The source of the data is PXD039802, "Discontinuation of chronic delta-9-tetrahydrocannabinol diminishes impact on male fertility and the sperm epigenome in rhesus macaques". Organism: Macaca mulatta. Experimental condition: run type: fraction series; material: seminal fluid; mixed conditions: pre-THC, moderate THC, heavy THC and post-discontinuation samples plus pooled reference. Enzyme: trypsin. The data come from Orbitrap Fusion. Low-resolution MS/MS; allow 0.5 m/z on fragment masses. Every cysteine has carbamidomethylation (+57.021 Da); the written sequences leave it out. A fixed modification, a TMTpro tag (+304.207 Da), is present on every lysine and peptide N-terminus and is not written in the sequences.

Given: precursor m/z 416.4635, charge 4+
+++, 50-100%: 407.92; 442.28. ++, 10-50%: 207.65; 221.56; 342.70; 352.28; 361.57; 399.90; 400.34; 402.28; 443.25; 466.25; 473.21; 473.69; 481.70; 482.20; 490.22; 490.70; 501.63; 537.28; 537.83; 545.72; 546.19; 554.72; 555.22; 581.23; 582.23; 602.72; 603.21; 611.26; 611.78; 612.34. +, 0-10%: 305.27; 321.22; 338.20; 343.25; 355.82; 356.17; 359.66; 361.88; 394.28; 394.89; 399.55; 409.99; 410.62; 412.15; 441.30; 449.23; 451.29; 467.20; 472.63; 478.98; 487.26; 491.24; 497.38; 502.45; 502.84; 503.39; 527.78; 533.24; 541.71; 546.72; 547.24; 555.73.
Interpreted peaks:
  407.92 y9+++ or y6-H2O++
  442.28 b1
  581.23 y4
  611.26 y9++
  490.22 y7++
  466.25 y3
  554.72 y8++
  399.90 b7+++
  473.21 b5++
  582.23 y4 M+1
  443.25 b1 M+1
  342.70 b3++
  537.28 b2-H2O
  467.20 y3 M+1
  338.20 y2
  359.66 y5++
Match: HLEFNHDQYR
Assignment confidence: high
Mods: only the fixed ones
Chemical formula: C68[13C]7H108N20[15N]2O21
Matched intensity: 50%
Cleavages seen: 7 of 9
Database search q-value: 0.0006